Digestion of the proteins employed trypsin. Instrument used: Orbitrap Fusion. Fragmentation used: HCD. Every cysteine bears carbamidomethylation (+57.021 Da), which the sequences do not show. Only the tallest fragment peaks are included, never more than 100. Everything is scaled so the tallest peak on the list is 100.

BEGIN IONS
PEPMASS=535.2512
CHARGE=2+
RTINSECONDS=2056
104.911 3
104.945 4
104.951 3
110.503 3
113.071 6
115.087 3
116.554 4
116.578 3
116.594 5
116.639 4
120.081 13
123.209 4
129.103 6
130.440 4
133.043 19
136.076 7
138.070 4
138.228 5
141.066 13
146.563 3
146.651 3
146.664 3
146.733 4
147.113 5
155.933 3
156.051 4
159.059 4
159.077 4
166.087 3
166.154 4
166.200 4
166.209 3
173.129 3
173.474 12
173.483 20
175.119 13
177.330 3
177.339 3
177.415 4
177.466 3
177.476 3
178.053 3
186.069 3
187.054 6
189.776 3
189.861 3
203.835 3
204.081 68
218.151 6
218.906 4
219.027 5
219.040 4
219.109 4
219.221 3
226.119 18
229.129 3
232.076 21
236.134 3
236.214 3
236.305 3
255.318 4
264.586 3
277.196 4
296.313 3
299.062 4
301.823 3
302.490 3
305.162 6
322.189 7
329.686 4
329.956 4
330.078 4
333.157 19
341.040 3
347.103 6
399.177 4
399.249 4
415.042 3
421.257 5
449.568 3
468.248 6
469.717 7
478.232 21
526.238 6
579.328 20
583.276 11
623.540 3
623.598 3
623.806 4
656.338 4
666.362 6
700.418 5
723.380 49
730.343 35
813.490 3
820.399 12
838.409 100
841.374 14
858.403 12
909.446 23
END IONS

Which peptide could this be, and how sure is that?
GGPQFDSYAK (prob. 0.99)

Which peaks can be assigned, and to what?
| m/z | ion |
|---|---|
| 730.343 | y6 |
| 478.232 | y8²⁺ |
| 841.374 | y7-NH3 |
| 120.081 | immonium F |
| 858.403 | y7 |
| 583.276 | y5 |
| 136.076 | immonium Y |
| 469.717 | y8-NH3²⁺ |
| 129.103 | y1-H2O |
| 468.248 | y4 |
| 218.151 | y2 |
| 147.113 | y1 |
Probable second peptide in the scan: CADGSSAVFR, charge 2, m/z 535.24; its peaks: y1 175.119, b2 232.076, y2 322.189, b3 347.103, y3 421.257, y5 579.328, y6 666.362, y7 723.380, y8 838.409, y9 909.446